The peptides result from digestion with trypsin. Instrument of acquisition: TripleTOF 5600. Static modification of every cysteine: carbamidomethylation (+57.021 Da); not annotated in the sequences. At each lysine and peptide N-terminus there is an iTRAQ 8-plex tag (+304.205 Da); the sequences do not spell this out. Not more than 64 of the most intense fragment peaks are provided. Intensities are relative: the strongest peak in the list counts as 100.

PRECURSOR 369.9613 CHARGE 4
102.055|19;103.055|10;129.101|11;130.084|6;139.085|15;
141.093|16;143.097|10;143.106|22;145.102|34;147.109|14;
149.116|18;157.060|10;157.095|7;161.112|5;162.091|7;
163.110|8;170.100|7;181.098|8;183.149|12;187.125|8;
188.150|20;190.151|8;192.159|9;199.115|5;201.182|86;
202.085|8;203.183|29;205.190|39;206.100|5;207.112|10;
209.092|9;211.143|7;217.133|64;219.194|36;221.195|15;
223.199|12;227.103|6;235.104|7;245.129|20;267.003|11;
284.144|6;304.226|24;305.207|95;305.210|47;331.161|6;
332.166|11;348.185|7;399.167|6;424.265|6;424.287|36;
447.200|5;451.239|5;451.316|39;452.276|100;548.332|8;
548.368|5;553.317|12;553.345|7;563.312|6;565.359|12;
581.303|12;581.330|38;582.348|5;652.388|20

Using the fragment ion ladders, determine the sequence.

The 4+ precursor ion, m/z 369.9613, has neutral mass 1475.816 Da.

y fragments, read from the C-terminus, starting with one water and one proton (19.018):
y1 451.316: +432.298 = K(+304.21)
y2 565.359: +114.043 = N
y3 652.388: +87.029 = S
From the last y ion to the intact peptide (MH+): 824.44 = an unassigned stretch

b ladder as read from the N-terminus, with a proton (1.007) as the base:
b1 452.276: +451.269 = F with the terminal +304.21
b2 581.330: +129.054 = E

The complement of y 652.388 lies 244.11 from b 581.330: a gap (could be F + P, or L/I + M, in either order)

These singly charged ions give only part of the sequence: FE[gap 244.11]SNK.

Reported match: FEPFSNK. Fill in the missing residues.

- PF: calculated 244.121, observed 244.11
The peptide's calculated mass is 1475.823 Da.

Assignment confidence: very strong
Matched peaks:
451.316  y1
565.359  y2
652.388  y3
452.276  b1
581.330  b2
548.332  y2-17
563.312  b2-18
424.287  a1
102.055  imm E
305.210  tag ion